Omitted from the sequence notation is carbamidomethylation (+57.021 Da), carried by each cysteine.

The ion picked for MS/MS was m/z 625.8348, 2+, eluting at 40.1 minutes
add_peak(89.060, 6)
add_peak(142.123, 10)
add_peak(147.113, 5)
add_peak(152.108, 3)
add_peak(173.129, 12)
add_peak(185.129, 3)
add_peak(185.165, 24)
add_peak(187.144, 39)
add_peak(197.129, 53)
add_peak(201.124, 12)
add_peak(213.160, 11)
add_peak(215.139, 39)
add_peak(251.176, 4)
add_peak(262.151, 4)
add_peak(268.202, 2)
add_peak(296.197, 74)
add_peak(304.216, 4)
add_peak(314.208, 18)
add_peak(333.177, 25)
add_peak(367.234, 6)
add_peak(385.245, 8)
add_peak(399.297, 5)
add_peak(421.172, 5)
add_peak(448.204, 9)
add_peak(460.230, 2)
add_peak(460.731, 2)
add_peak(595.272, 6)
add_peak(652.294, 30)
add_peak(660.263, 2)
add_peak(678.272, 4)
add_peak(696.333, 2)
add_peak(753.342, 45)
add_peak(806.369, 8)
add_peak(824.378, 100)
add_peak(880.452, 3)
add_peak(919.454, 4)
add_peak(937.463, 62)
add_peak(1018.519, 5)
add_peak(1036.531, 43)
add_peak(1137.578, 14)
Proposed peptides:
* ITVIATGFN[+0.9840]GEK (confidence 0.99)
Mods: deamidation on N9; Formula: C56H91N13O19; Calculated mass: 1249.6554 Da; Error: -0.3 ppm; Share of listed intensity explained: 92%; Cleavages seen: 10 of 11; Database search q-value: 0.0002; Protein match: Cell division protein FtsZ (ftsZ, P73456); Measured neutral mass: 1249.655 Da
Fragment assignments: 147.113 is y1, 173.129 is int. TV-CO, 185.129 is int. IA, 185.165 is int. VI-CO, 187.144 is a2, 197.129 is b2-H2O, 201.124 is int. TV, 213.160 is int. VI, 215.139 is b2, 296.197 is b3-H2O, 314.208 is b3, 333.177 is y3, 385.245 is int. TVIA, 421.172 is int. TGFN[+0.9840], 448.204 is y4, 460.230 is y9-H2O²⁺, 460.731 is y9-H2O²⁺ M+1, 595.272 is y5, 652.294 is y6, 753.342 is y7, 806.369 is y8-H2O, 824.378 is y8, 919.454 is y9-H2O, 937.463 is y9, 1018.519 is y10-H2O, 1036.531 is y10, 1137.578 is y11

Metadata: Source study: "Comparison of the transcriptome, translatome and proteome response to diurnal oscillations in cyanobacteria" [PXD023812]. The sample derives from Synechocystis sp. PCC 6803 substr. GT-I. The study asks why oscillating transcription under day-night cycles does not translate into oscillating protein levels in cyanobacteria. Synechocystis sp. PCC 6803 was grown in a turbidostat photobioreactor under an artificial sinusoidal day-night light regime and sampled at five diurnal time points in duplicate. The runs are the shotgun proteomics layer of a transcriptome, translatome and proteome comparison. Experimental condition: strain: PCC 6803 substrain GT-I; material: cells; medium: BG-11; setting: turbidostat photobioreactor, artificial day-night light regime, 7% CO2. The enzyme used for digestion was trypsin. Instrument: Q Exactive HF; fragmentation: HCD.